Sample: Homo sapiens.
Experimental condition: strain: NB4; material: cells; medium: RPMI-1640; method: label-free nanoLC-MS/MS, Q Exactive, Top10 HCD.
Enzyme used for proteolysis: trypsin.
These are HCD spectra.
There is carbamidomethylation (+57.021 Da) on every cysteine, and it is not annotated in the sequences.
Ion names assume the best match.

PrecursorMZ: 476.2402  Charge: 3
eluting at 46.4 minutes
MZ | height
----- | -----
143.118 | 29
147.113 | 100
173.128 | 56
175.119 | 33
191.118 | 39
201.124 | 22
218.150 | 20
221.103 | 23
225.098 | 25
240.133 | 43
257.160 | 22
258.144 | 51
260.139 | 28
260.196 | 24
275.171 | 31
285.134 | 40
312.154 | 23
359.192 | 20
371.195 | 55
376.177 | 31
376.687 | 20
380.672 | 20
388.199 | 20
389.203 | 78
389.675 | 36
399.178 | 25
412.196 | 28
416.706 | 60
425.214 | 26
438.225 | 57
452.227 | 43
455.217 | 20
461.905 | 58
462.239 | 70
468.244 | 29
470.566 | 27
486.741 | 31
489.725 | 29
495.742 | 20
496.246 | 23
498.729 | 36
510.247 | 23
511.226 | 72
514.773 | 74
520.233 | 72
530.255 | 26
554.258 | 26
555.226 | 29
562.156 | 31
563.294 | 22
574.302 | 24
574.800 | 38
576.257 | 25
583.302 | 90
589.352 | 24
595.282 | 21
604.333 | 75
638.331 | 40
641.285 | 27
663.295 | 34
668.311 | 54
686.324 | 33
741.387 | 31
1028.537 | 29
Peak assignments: 147.11 (y1), 275.17 (y2), 604.33 (y5), 741.39 (y6), 371.20 (y6^2), 1028.54 (y9), 514.77 (y9^2), 583.30 (y10^2), 389.20 (y10^3), 438.23 (y11^3), 399.18 (b3), 686.32 (b6), 412.20 (b7^2), 520.23 (b9^2), 257.16 (y2-H2O), 258.14 (y2-NH3), 574.30 (y10-H2O^2), 555.23 (b5-H2O), 668.31 (b6-H2O), 511.23 (b9-H2O^2), 470.57 (precursor-NH3^3), 425.21 (internal HSSL)
Suggested sequence: (+43.01)-AFHSSLHESIQK
Posterior probability: 99%
Modified residues: carbamylation on the N-terminus
Molecular formula: C62H95N19O20
Species: Homo sapiens
Observed mass: 1425.699 Da
Order not shown by the fragments: S4-L6, E8-S9